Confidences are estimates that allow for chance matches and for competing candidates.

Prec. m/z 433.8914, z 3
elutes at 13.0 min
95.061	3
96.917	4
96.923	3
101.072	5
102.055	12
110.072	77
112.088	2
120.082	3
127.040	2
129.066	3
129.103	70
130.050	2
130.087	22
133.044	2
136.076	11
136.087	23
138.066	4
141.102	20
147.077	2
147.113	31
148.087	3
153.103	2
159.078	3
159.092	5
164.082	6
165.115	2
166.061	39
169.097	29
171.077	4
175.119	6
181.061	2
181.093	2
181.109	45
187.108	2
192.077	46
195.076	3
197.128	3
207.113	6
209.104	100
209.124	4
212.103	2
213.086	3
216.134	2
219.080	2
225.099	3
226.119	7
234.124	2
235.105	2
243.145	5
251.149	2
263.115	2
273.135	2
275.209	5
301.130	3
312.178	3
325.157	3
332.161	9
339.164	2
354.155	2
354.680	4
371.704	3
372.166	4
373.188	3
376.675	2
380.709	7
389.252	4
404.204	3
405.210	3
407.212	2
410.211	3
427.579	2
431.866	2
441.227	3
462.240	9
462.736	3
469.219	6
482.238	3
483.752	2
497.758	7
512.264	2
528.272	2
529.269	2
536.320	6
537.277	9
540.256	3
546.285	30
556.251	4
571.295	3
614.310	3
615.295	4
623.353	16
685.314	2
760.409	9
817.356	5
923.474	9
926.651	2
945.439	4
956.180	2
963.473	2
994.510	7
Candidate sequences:
1. AHPAYHSFNKK [0.99]
Modified residues: none
Molecular formula: C60H86N18O15
Monoisotopic mass: 1298.6520 Da
Precursor mass error: +0.3 ppm
Explained intensity: 66%
Bonds covered: 10 of 10
Source protein: Conserved oligomeric Golgi complex subunit 2 (COG2, Q14746)
Location: 369-379
Matched peaks: {"209.104": "b2", "110.072": "immonium H", "129.103": "y1-H2O", "181.109": "a2", "147.113": "y1", "546.285": "y9(2+)", "169.097": "PA internal", "130.087": "y1-NH3", "141.102": "PA-CO internal", "623.353": "y5", "136.076": "immonium Y", "332.161": "PAY internal", "760.409": "y6", "462.240": "y7(2+)", "537.277": "y9-H2O(2+)", "923.474": "y7", "497.758": "y8(2+)", "380.709": "y6(2+)", "994.510": "y8", "469.219": "HPAY internal", "536.320": "y4", "275.209": "y2", "243.145": "NK internal", "389.252": "y3", "556.251": "PAYHS internal", "372.166": "AYH internal", "301.130": "YH internal", "410.211": "y10(3+)", "371.704": "y6-H2O(2+)", "120.082": "immonium F", "225.099": "HS internal", "312.178": "y5(2+)", "540.256": "b5", "273.135": "YH-CO internal", "339.164": "b6(2+)", "512.264": "a5"}

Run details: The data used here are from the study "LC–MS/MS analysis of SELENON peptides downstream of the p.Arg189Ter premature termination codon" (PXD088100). Organism(s): Homo sapiens. Conditions of this sample: strain: HEK293; material: cultured cells; genotype: expressing wild-type SELENON (FLAG-tagged); treatment: sodium selenite; dose: 1 µM; extract: FLAG immunoprecipitation, gel-separated. The enzyme used for digestion was trypsin. Tandem mass spectra were obtained on Q Exactive by means of HCD fragmentation.